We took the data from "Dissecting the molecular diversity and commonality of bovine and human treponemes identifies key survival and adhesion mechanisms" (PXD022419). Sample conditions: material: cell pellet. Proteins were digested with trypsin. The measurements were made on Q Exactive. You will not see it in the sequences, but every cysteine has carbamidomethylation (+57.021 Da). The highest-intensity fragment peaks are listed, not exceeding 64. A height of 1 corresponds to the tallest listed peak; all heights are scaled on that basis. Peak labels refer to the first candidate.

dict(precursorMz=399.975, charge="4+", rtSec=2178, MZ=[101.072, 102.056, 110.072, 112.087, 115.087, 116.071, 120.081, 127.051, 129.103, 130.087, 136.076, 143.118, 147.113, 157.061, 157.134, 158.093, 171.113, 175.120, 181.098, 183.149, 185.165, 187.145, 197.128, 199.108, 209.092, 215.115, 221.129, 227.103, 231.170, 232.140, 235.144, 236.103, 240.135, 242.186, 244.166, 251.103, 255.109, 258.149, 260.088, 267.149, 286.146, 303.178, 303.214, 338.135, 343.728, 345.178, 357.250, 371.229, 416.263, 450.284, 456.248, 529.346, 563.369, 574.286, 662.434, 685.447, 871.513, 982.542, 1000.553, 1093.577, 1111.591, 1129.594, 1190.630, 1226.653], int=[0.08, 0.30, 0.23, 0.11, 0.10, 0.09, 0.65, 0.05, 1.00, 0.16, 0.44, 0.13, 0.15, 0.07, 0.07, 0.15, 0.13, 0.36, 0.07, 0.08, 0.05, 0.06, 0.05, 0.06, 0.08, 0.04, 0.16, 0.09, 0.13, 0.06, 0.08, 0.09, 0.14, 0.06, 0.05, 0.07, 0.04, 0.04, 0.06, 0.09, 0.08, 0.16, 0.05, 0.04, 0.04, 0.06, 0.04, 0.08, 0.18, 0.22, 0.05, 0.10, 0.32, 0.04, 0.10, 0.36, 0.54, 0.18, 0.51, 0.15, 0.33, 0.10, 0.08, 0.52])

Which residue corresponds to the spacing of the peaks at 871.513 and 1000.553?
Gap 129.040: glutamate (E), residue mass 129.043.

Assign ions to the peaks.
102.06 = Imm-E, 112.09 = Imm-R-NH3, 158.09 = y1-NH3, 175.12 = y1, 215.12 = y2-NH3, 232.14 = y2, 242.19 = b2, 303.18 = y3, 371.23 = b3, 416.26 = y4, 529.35 = y5, 685.45 = y6, 871.51 = y8, 982.54 = y9-H2O, 1000.55 = y9, 1111.59 = y10-H2O, 1129.59 = y10, 1226.65 = y11

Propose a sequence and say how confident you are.
1) LKEPEEADRILAGR, very high, 99%

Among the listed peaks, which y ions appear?
y1, y2, y3, y4, y5, y6, y8, y9, y10 and y11.

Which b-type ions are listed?
b2 and b3.